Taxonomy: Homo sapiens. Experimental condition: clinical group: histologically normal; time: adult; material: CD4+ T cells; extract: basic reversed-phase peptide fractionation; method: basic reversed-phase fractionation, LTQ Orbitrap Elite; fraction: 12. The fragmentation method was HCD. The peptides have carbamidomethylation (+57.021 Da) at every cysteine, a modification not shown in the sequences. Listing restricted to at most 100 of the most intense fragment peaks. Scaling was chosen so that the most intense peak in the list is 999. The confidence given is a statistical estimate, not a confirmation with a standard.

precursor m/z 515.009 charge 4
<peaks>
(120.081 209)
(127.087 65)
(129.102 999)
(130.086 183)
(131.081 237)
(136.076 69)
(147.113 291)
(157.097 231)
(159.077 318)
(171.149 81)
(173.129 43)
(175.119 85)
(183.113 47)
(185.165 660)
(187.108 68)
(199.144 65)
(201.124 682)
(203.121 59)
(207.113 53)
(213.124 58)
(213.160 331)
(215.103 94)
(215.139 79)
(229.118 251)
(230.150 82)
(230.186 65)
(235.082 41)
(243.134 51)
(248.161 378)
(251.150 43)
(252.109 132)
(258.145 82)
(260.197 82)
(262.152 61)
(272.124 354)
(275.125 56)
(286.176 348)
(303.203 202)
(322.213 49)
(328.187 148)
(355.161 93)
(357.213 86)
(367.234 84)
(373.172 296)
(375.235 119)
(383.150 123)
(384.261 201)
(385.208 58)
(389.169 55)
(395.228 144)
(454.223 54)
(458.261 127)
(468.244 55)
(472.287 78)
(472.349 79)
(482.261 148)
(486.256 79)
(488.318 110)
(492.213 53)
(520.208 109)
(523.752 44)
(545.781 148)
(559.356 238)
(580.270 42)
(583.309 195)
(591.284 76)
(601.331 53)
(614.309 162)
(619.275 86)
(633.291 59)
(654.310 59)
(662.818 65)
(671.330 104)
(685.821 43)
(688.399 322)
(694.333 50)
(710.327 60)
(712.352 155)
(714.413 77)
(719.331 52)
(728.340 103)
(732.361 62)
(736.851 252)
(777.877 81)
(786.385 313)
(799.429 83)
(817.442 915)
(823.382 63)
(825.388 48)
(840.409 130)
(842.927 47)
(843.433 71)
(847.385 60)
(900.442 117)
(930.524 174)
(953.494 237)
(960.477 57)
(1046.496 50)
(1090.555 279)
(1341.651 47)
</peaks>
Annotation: y1 = 147.113; y2 = 248.161; y3 = 395.228; y4 = 482.261; y5 = 583.309; y6 = 712.352; y7 = 840.409; y8 = 953.494; y9 = 1090.555; y9++ = 545.781; y10++ = 614.309; y11 = 1341.651; y11++ = 671.330; y12++ = 736.851; y13++ = 786.385; y14++ = 842.927; y15++ = 900.442; b2 = 159.077; b3 = 258.145; b4 = 373.172; b5 = 486.256; y1-H2O = 129.102; y1-NH3 = 130.086; y7-NH3 = 823.382; y11-NH3++ = 662.818; y12-NH3++ = 728.340; y13-NH3++ = 777.877; b4-H2O = 355.161; b5-H2O = 468.244; a2 = 131.081; a3 = 230.150; a5 = 458.261; int. GVD = 272.124; int. VDI = 328.187; int. MNH = 383.150; int. GVDI = 385.208; int. NHH = 389.169; int. MNHH = 520.208; immonium F = 120.081; y14++ 13C = 843.433
Top hit: TGVDIVMNHHLQETSFTK
Certainty: 0.99
Molecular formula: C89H141N25O29S; Calculated mass: 2056.0048 Da; Share of listed intensity explained: 48%; Source protein: Translationally-controlled tumor protein (TPT1, P13693)